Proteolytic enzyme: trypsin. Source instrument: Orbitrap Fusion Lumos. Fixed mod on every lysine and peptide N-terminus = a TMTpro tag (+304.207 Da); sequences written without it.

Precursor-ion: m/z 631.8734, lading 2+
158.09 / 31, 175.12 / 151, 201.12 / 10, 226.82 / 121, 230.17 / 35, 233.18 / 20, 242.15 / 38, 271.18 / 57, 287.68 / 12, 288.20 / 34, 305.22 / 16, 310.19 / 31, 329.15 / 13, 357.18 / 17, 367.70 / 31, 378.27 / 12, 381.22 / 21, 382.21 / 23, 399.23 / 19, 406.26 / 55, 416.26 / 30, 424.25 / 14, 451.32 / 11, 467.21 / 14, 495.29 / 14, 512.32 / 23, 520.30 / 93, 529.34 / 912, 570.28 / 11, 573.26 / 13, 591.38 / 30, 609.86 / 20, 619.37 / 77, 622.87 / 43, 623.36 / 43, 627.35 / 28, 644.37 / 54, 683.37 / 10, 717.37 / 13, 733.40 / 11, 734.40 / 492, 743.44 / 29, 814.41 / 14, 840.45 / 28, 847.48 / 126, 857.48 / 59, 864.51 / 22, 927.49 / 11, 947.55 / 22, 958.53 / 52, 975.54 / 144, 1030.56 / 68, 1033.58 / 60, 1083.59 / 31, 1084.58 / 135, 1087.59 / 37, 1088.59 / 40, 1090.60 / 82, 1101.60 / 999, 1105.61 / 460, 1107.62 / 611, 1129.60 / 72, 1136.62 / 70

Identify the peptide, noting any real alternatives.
{"TNVDLQIR": 0.99}

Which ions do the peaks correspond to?
175.12 = y1 | 288.20 = y2 | 416.26 = y3 | 529.34 = y4 | 644.37 = y5 | 743.44 = y6 | 857.48 = y7 | 406.26 = b1 | 520.30 = b2 | 619.37 = b3 | 734.40 = b4 | 847.48 = b5 | 975.54 = b6 | 158.09 = y1-17 | 271.18 = y2-17 | 399.23 = y3-17 | 512.32 = y4-17 | 627.35 = y5-17 | 840.45 = y7-17 | 717.37 = b4-17 | 378.27 = a1 | 591.38 = a3 | 947.55 = a6 | 622.87 = p-18^2+ | 623.36 = p-17^2+ | 242.15 = internal LQ | 329.15 = internal NVD | 357.18 = internal DLQ | 305.22 = cleaved tag

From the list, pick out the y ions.
y1, y2, y3, y4, y5, y6 and y7.

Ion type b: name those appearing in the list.
b1, b2, b3, b4, b5 and b6.